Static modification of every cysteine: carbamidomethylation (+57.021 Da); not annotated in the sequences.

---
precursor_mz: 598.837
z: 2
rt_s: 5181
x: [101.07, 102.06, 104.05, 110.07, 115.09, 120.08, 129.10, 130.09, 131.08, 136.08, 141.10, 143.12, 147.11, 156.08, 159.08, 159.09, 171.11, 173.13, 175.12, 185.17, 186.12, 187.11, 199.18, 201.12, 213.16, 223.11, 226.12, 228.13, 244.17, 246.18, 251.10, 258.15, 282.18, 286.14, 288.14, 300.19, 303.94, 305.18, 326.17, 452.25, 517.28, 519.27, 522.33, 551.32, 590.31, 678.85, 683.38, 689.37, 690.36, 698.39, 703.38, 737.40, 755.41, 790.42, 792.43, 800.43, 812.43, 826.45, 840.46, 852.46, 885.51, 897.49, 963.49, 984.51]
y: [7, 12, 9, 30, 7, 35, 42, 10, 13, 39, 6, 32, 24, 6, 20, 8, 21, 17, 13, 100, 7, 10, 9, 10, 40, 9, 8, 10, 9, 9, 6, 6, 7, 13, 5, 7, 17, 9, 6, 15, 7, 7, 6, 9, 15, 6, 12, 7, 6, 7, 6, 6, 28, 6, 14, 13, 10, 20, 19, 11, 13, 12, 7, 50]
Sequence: VLSAAGFVFTGK [0.99]
Chemical formula: C57H89N13O15
What each peak is:
imm F	120.08
y1-H2O	129.10
y1-NH3	130.09
SA-CO internal	131.08
y1	147.11
SA internal	159.08
LS-CO internal	173.13
a2	185.17
y2-H2O	186.12
y2-NH3	187.11
LS internal	201.12
b2	213.16
b3-H2O	282.18
b3	300.19
y3	305.18
y4	452.25
y5	551.32
y6	698.39
y7-H2O	737.40
y7	755.41
y8	826.45
y10	984.51

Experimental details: The analysed material came from Mus musculus. Recorded for this sample: genotype: wild type; health: healthy. Enzyme used for proteolysis: trypsin. For these measurements the instrument was Q Exactive HF-X and fragmentation was done by HCD.